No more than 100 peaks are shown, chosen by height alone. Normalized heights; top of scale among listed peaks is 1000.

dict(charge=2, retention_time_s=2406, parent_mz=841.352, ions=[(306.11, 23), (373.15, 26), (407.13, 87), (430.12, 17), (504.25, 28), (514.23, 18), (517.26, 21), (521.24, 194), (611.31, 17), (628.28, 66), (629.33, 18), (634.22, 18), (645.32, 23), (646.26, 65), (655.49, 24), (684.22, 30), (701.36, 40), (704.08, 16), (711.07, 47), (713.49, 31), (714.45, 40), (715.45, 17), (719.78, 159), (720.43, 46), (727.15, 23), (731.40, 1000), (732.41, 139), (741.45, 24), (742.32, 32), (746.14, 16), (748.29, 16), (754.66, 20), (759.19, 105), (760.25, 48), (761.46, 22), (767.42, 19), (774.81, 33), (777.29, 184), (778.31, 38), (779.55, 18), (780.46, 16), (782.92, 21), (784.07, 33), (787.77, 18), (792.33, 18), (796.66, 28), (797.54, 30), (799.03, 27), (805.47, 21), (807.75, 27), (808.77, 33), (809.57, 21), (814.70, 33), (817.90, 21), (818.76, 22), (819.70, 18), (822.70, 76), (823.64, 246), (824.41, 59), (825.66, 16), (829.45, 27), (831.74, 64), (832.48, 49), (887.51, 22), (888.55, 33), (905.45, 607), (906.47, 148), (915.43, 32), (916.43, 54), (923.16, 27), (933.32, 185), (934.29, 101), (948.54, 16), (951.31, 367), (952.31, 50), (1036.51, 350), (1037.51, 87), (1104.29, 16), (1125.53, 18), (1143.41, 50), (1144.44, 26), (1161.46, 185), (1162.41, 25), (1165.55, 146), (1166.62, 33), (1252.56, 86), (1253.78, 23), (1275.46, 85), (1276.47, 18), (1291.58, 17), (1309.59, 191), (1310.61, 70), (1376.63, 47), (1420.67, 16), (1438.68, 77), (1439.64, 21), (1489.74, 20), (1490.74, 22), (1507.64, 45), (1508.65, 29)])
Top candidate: DQEGSEMC[Propionamide]PINTMR, probability 0.99
Chemical formula: C65H108N20O26S3
Calculated monoisotopic mass: 1680.6906 Da
Share of listed intensity explained: 73%
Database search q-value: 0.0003
Assigned peaks: y6 (731.40), y7 (905.45), b8 (951.31), y8 (1036.51), y4 (521.24), y11 (1309.59), b8-H2O (933.32), b10 (1161.46), b7 (777.29), y12 2+ (719.78), y7 isotope (906.47), y9 (1165.55), y6 isotope (732.41), b7-H2O (759.19), y8 isotope (1037.51), y3 (407.13), y10 (1252.56), b11 (1275.46), y12 (1438.68), y11 isotope (1310.61), b6-H2O (628.28), b6 (646.26), b8 isotope (952.31), b10-H2O (1143.41), prec-H2O 2+ (832.48), b12 (1376.63), b13 (1507.64), y6-NH3 (714.45), b7 isotope (778.31), y9 isotope (1166.62), b13 isotope (1508.65), y4-NH3 (504.25), b3 (373.15), b10 isotope (1162.41), y2 (306.11), y7-H2O (887.51), y12 isotope (1439.64), b5 (517.26), b11 isotope (1276.47), y11-H2O (1291.58), y6-NH3 isotope (715.45), b4 (430.12)

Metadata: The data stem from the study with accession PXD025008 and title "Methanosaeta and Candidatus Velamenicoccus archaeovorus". Experimental condition: run type: fraction series; organism: Methanosaeta and Candidatus Velamenicoccus archaeovorus (enrichment culture); material: cells; medium: methanogenic medium with limonene as carbon source; fraction: gel slice 10. Digestion protease: trypsin. Note that the data were acquired on LTQ Orbitrap Velos with CID fragmentation. Low-resolution MS/MS; allow 0.5 m/z on fragment masses.